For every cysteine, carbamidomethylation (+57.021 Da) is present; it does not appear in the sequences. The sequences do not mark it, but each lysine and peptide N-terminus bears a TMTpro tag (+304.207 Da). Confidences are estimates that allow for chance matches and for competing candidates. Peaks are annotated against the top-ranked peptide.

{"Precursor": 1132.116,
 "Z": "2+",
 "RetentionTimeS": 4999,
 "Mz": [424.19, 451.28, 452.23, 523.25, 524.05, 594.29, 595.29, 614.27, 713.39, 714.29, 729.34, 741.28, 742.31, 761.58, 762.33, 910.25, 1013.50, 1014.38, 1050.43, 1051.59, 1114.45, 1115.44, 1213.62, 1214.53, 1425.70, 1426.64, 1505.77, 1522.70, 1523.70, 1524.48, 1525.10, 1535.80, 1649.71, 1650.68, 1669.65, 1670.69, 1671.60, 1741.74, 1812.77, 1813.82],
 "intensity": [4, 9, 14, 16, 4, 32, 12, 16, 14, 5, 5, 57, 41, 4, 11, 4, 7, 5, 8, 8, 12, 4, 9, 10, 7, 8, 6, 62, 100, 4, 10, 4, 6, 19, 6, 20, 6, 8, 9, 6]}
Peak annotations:
mz,ion
451.28,y1
614.27,y2
729.34,y3
1013.50,y6
1114.45,y7
1213.62,y8
1425.70,y10
1522.70,y11
762.33,y11^2+
452.23,b1
523.25,b2
594.29,b3
741.28,b4
1050.43,b7
1649.71,b13
1812.77,b14
1505.77,y11-17
424.19,a1
713.39,a4 or y10^2+
524.05,b2 isotope
595.29,b3 isotope
1014.38,y6 isotope
1115.44,y7 isotope
1813.82,b14 isotope
ID: FAAFPPDVTGNLDYK
Posterior probability: 0.99
Alternative assignments: none
Chemical formula: C94[13C]14H161N19[15N]4O29
Monoisotopic mass: 2262.2182 Da
Bonds covered: 11 of 14
Protein: Myosin regulatory light chain 2, ventricular/cardiac muscle isoform (MYL2, P10916)
Organism: Homo sapiens
Precursor neutral mass: 2262.217 Da

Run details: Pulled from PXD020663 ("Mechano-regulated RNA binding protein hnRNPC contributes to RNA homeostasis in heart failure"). Biological source: Homo sapiens. For digestion, trypsin was used. Recorded with CID fragmentation (instrument: Orbitrap Fusion Lumos). Low-resolution MS/MS; allow 0.5 m/z on fragment masses.